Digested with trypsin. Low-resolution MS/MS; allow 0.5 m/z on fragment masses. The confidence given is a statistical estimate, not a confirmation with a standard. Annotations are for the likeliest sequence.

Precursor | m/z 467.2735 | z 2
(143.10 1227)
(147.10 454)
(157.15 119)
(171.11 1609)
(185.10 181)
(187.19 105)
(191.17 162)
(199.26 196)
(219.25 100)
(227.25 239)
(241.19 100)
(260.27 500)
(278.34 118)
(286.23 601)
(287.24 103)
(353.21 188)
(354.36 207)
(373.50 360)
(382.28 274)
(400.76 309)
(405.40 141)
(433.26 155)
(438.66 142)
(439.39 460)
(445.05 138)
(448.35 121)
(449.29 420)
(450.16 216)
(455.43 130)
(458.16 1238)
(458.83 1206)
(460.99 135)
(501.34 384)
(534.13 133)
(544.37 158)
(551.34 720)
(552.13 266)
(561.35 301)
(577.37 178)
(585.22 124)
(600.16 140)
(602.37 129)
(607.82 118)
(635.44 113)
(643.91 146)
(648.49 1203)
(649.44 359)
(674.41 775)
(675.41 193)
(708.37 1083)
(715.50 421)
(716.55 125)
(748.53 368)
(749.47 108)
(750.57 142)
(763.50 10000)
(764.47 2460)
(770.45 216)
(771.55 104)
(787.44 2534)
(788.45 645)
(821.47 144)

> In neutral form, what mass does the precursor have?
Multiplying (m/z − 1.00728) by 2 gives a neutral mass of 932.532 Da.

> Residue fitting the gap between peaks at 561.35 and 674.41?
The spacing of 113.06 matches leucine or isoleucine (L/I), whose residue mass is 113.08.

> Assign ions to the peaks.
y(1) +K 147.10
y(2) +I 260.27
y(4) +QI 501.34
y(5) +F 648.49
y(6) +D 763.50
y(6)²⁺ 382.28
b(2) +GI 171.11
b(3) +D 286.23
b(5) +FQ 561.35
b(6) +I 674.41
b(7) +I 787.44
b(7)-NH3 770.45
a(2) 143.10
precursor-H2O²⁺ 458.16
y(5) iso1 649.44
b(6) iso1 675.41
y(6) iso1 764.47
b(7)-NH3 iso1 771.55
b(7) iso1 788.45

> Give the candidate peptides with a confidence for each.
GIDFQIIK (confident, 99%)

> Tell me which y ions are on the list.
y1, y2, y4, y5 and y6.

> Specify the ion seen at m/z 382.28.
m/z: 382.28 | Ion: y(6)²⁺ | Description: the last 6 residues (DFQIIK), charge 2+

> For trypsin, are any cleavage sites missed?
There are none.